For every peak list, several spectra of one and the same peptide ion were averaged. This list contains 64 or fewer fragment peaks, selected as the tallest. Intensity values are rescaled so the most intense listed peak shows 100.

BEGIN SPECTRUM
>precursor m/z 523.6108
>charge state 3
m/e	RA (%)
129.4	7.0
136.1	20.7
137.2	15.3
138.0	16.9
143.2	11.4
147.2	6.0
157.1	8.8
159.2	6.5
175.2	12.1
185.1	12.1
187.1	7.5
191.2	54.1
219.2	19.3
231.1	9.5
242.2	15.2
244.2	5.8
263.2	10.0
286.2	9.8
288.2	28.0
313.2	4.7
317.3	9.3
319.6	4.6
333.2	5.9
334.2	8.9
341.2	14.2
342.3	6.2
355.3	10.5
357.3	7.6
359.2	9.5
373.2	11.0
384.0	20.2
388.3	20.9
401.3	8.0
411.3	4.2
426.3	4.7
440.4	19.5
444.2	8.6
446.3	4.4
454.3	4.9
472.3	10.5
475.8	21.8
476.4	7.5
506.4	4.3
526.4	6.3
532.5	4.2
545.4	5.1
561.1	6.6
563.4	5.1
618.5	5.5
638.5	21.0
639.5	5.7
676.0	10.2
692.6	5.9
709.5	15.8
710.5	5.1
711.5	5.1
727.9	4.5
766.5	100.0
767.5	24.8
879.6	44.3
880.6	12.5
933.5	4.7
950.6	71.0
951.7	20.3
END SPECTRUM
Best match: FADDGIALGALHAAAR
Posterior probability: 99%
Molecular formula: C69H109N21O21; Calculated monoisotopic mass: 1567.8107 Da; Matched intensity: 64%
Ion assignments: 175.2 (y1 +R), 317.3 (y3 +AA), 159.2 (y3^2+), 388.3 (y4 +A), 263.2 (y5^2+ +H), 638.5 (y6 +L), 709.5 (y7 +A), 766.5 (y8 +G), 384.0 (y8^2+), 879.6 (y9 +L), 440.4 (y9^2+), 950.6 (y10 +A), 475.8 (y10^2+), 532.5 (y11^2+ +I), 561.1 (y12^2+ +G), 676.0 (y14^2+ +DD), 711.5 (y15^2+ +A), 219.2 (b2 +FA), 334.2 (b3 +D), 506.4 (b5 +DG), 157.1 (y1-H2O), 191.2 (a2), 355.3 (y7^2+ or y11^3+), 639.5 (y6 iso1), 710.5 (y7 iso1), 767.5 (y8 iso1), 880.6 (y9 iso1), 951.7 (y10 iso1)

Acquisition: The sample was sourced from Zea mays. MS2 fragmentation method: HCD. Low-resolution MS/MS; allow 0.5 m/z on fragment masses.